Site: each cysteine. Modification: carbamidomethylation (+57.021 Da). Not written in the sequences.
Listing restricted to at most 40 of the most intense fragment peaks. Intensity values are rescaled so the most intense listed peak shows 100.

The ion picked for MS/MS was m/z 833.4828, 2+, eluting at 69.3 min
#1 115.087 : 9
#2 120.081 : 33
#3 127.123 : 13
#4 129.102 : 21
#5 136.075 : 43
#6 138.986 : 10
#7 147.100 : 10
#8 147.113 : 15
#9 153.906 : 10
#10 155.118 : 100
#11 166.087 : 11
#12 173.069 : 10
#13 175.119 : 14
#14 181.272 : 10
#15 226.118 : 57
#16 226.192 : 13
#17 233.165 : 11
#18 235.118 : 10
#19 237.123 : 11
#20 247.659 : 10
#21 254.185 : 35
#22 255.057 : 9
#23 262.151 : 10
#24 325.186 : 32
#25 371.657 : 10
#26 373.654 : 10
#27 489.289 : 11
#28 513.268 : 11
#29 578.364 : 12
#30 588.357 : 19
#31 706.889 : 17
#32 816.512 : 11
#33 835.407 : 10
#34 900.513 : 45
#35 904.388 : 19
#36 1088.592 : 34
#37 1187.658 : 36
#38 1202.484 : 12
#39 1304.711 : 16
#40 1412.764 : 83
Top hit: (+26.02)-KVPQVSTPTLVEVSR (weak, 60%)
Assignments: 127.123 (a1), 155.118 (b1), 175.119 (y1), 226.118 (int PQ), 226.192 (a2), 254.185 (b2), 262.151 (y2), 325.186 (int VPQ), 513.268 (int PQVST), 578.364 (b5), 706.889 (y13^2), 900.513 (y8), 1088.592 (y10), 1187.658 (y11), 1412.764 (y13)

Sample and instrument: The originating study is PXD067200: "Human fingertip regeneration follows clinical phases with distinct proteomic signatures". The material is from Homo sapiens. Sample details: material: wound fluid; clinical group: fingertip amputation wound; treatment: silicone finger cap. Cleavage enzyme: trypsin. Instrument of acquisition: Q Exactive HF.